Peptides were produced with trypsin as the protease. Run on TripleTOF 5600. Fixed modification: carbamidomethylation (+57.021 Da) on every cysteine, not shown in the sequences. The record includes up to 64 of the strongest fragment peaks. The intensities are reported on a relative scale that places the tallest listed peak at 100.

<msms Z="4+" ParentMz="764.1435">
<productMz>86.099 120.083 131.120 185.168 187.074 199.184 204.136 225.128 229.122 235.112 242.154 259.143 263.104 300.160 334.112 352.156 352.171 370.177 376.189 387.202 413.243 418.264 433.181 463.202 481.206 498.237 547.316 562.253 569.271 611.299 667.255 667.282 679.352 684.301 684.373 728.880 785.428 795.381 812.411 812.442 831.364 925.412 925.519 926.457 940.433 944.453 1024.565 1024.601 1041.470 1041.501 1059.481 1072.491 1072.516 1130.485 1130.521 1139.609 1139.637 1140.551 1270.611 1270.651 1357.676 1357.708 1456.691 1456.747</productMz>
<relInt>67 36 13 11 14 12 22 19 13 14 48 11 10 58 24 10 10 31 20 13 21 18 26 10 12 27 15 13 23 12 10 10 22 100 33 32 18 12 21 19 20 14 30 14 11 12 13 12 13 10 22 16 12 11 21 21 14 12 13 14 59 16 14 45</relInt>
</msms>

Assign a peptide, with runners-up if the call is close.
IQPGSQQADFLDALIVSMDVIQHETIGK 0.99

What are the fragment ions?
mz,ion
86.10,L/I immonium
1357.68,y12
300.16,int. LDA
242.15,b2
1456.75,y13
120.08,F immonium
684.37,y6
728.88,y13++
370.18,int. QPGS
925.52,y8
498.24,int. PGSQQ
433.18,int. VSMD
334.11,int. SMD
569.27,int. PGSQQA
204.14,y2
679.35,y12++
413.24,int. LDAL
1139.61,y10
812.41,y7
376.19,int. DFL
225.13,b2-NH3
418.26,y4
785.43,y14++
547.32,y5
187.07,int. AD
1270.65,y11
1024.57,y9
229.12,int. LD
1072.52,b10
263.10,int. DF

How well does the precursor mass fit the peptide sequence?
With a calculated m/z of 764.1458, the error comes to -3.0 ppm.

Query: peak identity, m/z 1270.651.
The ion y11 gives the peak at m/z 1270.651; it corresponds to the last 11 residues (MDVIQHETIGK), charge 1+.

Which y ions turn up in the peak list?
y2, y4, y5, y6, y7, y8, y9, y10, y11, y12, y13 and y14.